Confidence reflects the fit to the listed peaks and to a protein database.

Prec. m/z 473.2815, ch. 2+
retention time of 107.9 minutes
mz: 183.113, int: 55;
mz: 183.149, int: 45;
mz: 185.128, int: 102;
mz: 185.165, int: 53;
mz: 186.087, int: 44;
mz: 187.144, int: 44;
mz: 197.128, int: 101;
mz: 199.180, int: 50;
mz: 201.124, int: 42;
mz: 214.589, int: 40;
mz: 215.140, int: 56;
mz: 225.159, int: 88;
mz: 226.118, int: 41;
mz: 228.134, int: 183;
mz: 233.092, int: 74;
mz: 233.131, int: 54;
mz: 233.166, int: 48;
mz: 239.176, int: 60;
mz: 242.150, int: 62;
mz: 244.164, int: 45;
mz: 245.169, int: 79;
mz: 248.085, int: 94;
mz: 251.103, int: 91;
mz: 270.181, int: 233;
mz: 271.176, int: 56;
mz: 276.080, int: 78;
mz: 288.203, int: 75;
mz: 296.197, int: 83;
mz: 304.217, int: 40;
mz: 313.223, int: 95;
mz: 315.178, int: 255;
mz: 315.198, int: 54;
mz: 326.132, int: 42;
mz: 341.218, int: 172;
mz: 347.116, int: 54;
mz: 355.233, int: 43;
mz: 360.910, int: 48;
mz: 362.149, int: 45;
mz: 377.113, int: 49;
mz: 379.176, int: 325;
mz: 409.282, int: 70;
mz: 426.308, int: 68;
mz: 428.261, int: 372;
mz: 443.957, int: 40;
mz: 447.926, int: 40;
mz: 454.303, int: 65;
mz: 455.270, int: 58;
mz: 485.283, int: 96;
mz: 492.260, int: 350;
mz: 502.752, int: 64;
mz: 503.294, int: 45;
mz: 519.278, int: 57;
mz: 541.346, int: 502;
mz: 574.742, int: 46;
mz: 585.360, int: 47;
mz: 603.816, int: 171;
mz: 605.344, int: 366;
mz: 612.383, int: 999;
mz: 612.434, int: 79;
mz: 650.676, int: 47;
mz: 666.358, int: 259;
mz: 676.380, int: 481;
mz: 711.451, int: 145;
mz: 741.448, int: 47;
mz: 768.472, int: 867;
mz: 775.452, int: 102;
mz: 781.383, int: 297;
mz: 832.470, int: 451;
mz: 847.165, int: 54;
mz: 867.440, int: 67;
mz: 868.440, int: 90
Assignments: [(612.383, "y6-CH4SO"), (768.472, "y8-CH4SO"), (541.346, "y5-CH4SO"), (676.380, "y6"), (832.470, "y8"), (428.261, "y4-CH4SO"), (605.344, "y5"), (492.260, "y4"), (379.176, "y3"), (315.178, "y3-CH4SO"), (270.181, "b3"), (228.134, "internal GVA"), (341.218, "b4"), (711.451, "y7-CH4SO"), (775.452, "y7"), (313.223, "a4"), (426.308, "a5"), (454.303, "b5"), (362.149, "y3-NH3"), (355.233, "internal ALLG")]
Candidate: IGVALLGM[Oxidation]R
Probability correct: 99%
Chemical formula: C41H76N12O11S | Calculated monoisotopic mass: 944.5477 Da | Bond coverage: 6 of 8 | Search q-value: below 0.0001 | From protein: UPF0324 membrane protein CT0845 (CT0845, Q8KE45) | Protein's organism: Chlorobaculum tepidum | Precursor neutral mass: 944.548 Da

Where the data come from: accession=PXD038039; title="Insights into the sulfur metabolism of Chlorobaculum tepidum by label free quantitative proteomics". The biological material was derived from Chlorobaculum tepidum TLS. Conditions of this sample: material: whole cell lysate; time: 40 hours post incubation. Proteins were cut into peptides with trypsin. Fragmentation was carried out by HCD.